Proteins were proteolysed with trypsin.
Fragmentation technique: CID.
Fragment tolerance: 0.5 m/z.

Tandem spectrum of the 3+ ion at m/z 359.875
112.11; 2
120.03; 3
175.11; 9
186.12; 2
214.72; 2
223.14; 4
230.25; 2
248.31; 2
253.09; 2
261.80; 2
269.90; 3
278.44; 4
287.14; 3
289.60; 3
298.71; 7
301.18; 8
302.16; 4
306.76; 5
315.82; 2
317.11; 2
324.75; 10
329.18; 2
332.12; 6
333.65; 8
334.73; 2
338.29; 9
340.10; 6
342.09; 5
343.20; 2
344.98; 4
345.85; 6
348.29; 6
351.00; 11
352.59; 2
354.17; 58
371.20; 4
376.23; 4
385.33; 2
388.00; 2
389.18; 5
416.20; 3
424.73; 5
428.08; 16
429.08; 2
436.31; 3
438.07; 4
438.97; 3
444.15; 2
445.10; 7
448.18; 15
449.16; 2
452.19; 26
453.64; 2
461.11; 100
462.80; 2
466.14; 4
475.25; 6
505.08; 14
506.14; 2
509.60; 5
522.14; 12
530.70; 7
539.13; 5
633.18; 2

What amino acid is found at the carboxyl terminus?
Arginine (R)

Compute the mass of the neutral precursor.
The value is 1076.603 Da, the product of (m/z − 1.00728) and 3.

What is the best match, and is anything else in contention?
(+229.16)-AFGQGGRR
Probability: 99%

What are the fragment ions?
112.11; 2 [?]
120.03; 3 [imm. F]
175.11; 9 [y1]
186.12; 2 [?]
214.72; 2 [?]
223.14; 4 [?]
230.25; 2 [?]
248.31; 2 [?]
253.09; 2 [?]
261.80; 2 [?]
269.90; 3 [?]
278.44; 4 [?]
287.14; 3 [?]
289.60; 3 [?]
298.71; 7 [?]
301.18; 8 [b1]
302.16; 4 [?]
306.76; 5 [?]
315.82; 2 [?]
317.11; 2 [?]
324.75; 10 [?]
329.18; 2 [?]
332.12; 6 [?]
333.65; 8 [?]
334.73; 2 [?]
338.29; 9 [?]
340.10; 6 [?]
342.09; 5 [?]
343.20; 2 [?]
344.98; 4 [?]
345.85; 6 [?]
348.29; 6 [?]
351.00; 11 [?]
352.59; 2 [?]
354.17; 58 [precursor-H2O+++]
371.20; 4 [?]
376.23; 4 [?]
385.33; 2 [?]
388.00; 2 [?]
389.18; 5 [?]
416.20; 3 [?]
424.73; 5 [?]
428.08; 16 [y4-NH3]
429.08; 2 [y4-NH3 13C]
436.31; 3 [?]
438.07; 4 [?]
438.97; 3 [?]
444.15; 2 [?]
445.10; 7 [y4]
448.18; 15 [b2]
449.16; 2 [b2 13C]
452.19; 26 [b7++]
453.64; 2 [?]
461.11; 100 [?]
462.80; 2 [?]
466.14; 4 [?]
475.25; 6 [?]
505.08; 14 [b3]
506.14; 2 [b3 13C]
509.60; 5 [?]
522.14; 12 [?]
530.70; 7 [?]
539.13; 5 [?]
633.18; 2 [b4]